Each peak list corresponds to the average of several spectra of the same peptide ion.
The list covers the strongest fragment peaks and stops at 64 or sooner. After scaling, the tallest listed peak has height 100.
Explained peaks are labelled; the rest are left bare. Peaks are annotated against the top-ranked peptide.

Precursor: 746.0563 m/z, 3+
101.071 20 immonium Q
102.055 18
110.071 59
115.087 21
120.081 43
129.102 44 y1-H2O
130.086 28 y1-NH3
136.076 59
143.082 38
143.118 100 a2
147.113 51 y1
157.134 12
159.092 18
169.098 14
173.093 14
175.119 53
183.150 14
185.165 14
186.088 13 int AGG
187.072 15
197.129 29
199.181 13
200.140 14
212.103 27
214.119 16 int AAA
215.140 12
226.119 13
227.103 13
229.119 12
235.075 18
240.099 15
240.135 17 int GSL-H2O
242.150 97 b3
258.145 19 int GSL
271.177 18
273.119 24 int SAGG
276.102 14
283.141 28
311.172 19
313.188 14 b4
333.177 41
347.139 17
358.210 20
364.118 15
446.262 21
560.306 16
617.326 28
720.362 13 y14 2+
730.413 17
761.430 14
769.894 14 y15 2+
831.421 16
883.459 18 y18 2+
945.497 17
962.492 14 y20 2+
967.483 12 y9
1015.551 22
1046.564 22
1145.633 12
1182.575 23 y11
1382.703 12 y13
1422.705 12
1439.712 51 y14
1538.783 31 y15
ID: VAAASAGGIVGSLSQSQLGNLGEK and a sodium ion in place of a proton (+21.982 Da), position not fixed by the fragments (90%)
Organism: Escherichia coli

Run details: Sample: Escherichia coli. Ion dissociation was performed by HCD.